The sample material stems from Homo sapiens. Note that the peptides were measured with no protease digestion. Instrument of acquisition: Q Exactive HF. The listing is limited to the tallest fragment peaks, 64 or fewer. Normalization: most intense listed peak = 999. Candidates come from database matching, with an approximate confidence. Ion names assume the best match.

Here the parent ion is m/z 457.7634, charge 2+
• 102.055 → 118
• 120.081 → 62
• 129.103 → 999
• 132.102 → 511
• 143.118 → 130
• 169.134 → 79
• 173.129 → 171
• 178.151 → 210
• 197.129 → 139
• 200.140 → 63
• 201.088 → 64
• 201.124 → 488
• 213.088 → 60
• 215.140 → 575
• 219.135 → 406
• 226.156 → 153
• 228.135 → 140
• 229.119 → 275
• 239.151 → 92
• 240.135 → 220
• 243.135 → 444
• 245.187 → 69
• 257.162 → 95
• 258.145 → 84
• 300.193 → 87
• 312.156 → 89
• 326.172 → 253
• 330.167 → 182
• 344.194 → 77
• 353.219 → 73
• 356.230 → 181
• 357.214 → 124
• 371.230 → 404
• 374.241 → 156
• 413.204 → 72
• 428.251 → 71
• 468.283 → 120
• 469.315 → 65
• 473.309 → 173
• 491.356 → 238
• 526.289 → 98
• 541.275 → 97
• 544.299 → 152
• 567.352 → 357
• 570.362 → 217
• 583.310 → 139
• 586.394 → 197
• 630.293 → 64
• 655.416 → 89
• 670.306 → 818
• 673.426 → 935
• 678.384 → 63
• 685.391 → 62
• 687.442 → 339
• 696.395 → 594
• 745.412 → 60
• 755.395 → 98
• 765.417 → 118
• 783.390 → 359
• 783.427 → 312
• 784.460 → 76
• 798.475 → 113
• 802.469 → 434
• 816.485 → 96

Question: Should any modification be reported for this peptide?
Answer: The answer is no.

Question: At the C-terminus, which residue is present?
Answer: Leucine or isoleucine, L/I.

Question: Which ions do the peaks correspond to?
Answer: y1 (132.102), y2 (219.135), y5 (544.299), b2 (258.145), b3 (371.230), b4 (468.283), b5 (567.352), b6 (696.395), b7 (783.427), y2-H2O (201.124), y3-H2O (330.167), y5-H2O (526.289), b2-H2O (240.135), b3-H2O (353.219), b6-H2O (678.384), b7-H2O (765.417), internal-PVE (326.172), internal-PVES (413.204), imm(E) (102.055)

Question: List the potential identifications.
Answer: KEIPVESI
Conf.: 0.99
Likely interfering peptide: VETGGKLLV (2+, m/z 458.28): b2 (229.119), y6 (586.394), b7 (685.391), y7 (687.442), b8 (798.475), y8 (816.485)